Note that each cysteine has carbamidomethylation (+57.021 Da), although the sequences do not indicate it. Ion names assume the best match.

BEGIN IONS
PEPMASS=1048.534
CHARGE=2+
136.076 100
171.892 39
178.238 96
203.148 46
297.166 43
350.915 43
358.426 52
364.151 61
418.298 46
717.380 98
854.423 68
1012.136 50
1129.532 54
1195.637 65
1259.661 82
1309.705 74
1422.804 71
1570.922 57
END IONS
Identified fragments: 136.076 = Imm-Y, 364.151 = b3, 717.380 = y6, 854.423 = y7, 1309.705 = y11, 1422.804 = y12
Match: EAYYFLTQLLHPTKDEK [0.90]
Modified residues: none | Formula: C98H146N22O29 | Bonds covered: 5 of 16 | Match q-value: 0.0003 | Species: Trichoplusia ni | Measured neutral mass: 2095.053 Da | Residues the ladder does not order: E1-Y3, Y4-F5, T7-L10, P12-K17

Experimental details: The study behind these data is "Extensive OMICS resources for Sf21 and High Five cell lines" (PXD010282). Organisms in this study: Spodoptera frugiperda and Trichoplusia ni. Sample details: strain: High Five; material: cells; extract: tryptic peptides, high pH reversed-phase prefractionated; method: MaxQuant Andromeda peak list, HCD FTMS. The digesting enzyme was trypsin. The software merged each recognised isotope cluster into one peak at charge 1.